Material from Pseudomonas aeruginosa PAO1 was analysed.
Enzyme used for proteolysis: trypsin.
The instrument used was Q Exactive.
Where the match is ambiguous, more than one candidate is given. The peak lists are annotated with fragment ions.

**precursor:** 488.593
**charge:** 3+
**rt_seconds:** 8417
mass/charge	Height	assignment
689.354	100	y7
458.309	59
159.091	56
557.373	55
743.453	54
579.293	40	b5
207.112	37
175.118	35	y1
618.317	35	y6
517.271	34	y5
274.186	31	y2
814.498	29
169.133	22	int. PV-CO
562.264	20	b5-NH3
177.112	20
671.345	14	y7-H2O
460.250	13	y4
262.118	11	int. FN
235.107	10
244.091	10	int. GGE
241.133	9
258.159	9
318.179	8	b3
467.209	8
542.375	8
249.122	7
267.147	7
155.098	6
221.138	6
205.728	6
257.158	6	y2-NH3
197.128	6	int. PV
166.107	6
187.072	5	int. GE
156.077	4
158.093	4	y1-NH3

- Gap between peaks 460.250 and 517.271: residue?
  The separation is 57.021, consistent with glycine (G) at residue mass 57.021.

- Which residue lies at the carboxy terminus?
  Arginine, i.e. R.

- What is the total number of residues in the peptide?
  Residue count: 14.

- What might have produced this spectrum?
  IGFFNPVATGGEVR
P(correct): 99%

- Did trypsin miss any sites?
  Zero.

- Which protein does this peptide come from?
  Small ribosomal subunit protein bS16 (rpsP, Q9HXP9), residues 36 to 49.